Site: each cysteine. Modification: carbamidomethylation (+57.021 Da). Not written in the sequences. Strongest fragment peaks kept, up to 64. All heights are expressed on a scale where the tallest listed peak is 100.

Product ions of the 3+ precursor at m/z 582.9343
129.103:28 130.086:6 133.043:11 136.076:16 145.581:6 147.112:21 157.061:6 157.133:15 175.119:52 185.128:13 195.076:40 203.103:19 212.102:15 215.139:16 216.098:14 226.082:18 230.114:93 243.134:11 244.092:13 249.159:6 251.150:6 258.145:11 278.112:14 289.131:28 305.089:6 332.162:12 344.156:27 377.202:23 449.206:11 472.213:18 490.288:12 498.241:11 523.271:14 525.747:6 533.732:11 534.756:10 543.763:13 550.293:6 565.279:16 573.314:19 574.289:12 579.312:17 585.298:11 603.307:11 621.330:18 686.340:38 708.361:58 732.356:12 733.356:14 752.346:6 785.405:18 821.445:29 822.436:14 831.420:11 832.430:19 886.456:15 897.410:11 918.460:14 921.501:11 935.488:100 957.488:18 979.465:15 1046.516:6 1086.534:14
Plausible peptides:
  NECSGLEATVTICHR (prob. 99%)
Modifications: only the fixed ones
Theoretical neutral mass: 1745.7825 Da
Share of listed intensity explained: 24%
Species: Psylliodes chrysocephalus
Residues whose order the peaks leave open: N1-E2, C3-L6, C13-H14
Marked peaks: 133.043 -> immonium C(cam); 175.119 -> y1; 216.098 -> a2; 226.082 -> b2-H2O; 244.092 -> b2; 258.145 -> SGL internal; 305.089 -> CSG internal; 472.213 -> y3; 534.756 -> y9-H2O++; 543.763 -> y9++; 585.298 -> y4; 686.340 -> y5; 752.346 -> y13++; 785.405 -> y6; 886.456 -> y7; 957.488 -> y8; 1086.534 -> y9
Likely also present: LAM[Oxidation]VEADLER, charge 2, m/z 581.79; its peaks: 185.128 -> b2; 332.162 -> b3; 603.307 -> y5; 732.356 -> y6; 831.420 -> y7

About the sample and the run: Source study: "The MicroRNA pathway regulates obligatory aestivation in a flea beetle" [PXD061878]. The sample originates from Psylliodes chrysocephalus. Experimental condition: material: whole body, adult females (pool of 4). Digestion enzyme: trypsin. The instrument in this experiment was Q Exactive; ions were fragmented by HCD.